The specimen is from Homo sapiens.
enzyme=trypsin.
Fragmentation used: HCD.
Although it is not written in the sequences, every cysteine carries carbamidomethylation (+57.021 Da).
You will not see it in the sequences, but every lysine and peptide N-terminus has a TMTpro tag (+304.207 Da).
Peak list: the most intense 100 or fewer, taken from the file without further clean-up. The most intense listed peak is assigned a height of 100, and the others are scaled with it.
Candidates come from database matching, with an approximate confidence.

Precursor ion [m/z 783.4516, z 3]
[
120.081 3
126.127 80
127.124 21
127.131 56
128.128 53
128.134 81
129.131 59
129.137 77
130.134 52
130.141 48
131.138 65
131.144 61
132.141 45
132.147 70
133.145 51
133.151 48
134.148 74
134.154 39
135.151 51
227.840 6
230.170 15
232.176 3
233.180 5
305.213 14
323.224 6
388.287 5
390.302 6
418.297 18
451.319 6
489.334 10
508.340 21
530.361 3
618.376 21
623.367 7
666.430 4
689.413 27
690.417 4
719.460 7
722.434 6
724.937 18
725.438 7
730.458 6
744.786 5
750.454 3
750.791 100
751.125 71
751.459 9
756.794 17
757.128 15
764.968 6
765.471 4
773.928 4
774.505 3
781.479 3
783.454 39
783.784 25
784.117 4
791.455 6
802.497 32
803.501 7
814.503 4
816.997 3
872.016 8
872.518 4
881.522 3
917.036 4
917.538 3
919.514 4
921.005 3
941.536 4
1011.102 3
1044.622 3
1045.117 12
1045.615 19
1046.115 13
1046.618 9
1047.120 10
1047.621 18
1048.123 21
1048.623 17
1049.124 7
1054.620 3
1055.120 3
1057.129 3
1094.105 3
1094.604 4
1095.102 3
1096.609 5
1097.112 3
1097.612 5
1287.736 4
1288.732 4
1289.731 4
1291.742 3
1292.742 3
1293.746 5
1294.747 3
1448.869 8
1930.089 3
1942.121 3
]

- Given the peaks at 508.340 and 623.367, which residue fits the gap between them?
  They sit 115.027 apart, and that matches aspartate (D) (residue mass 115.027).

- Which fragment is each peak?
  451.319 [y1], 508.340 [y2], 623.367 [y3], 722.434 [y4], 773.928 [y8(2+)], 418.297 [b1], 489.334 [b2], 618.376 [b3], 689.413 [b4], 802.497 [b5], 666.430 [b7(2+)], 730.458 [b8(2+)], 921.005 [b11(2+)], 791.455 [y5-H3PO4], 919.514 [y6-H3PO4], 1448.869 [y8-H3PO4], 724.937 [y8-H3PO4(2+)], 781.479 [y9-H3PO4(2+)], 816.997 [y10-H3PO4(2+)], 917.036 [y12-H3PO4(2+)], 764.968 [b9-H3PO4(2+)], 814.503 [b10-H3PO4(2+)], 872.016 [b11-H3PO4(2+)], 390.302 [a1], 774.505 [a5], 750.791 [precursor-H3PO4(3+)], 783.454 [precursor(3+)], 530.361 [int. PK], 305.213 [whole tag], 126.127 [reporter], 127.124 [reporter], 127.131 [reporter], 128.128 [reporter], 128.134 [reporter], 129.131 [reporter], 129.137 [reporter], 130.134 [reporter], 130.141 [reporter], 131.138 [reporter], 131.144 [reporter], 132.141 [reporter], 132.147 [reporter], 133.145 [reporter], 133.151 [reporter], 134.148 [reporter], 134.154 [reporter], 135.151 [reporter], 690.417 [b4 13C], 725.438 [y8-H3PO4(2+) 13C], 751.125 [precursor-H3PO4(3+) 13C], 751.459 [precursor-H3PO4(3+) 13C2], 765.471 [b9-H3PO4(2+) 13C], 783.784 [precursor(3+) 13C], 784.117 [precursor(3+) 13C2], 803.501 [b5 13C], 872.518 [b11-H3PO4(2+) 13C], 917.538 [y12-H3PO4(2+) 13C]

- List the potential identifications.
  LAEALPKQS[Phospho]VDGK, confident, 99%

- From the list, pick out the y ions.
  y1, y2, y3, y4 and y8.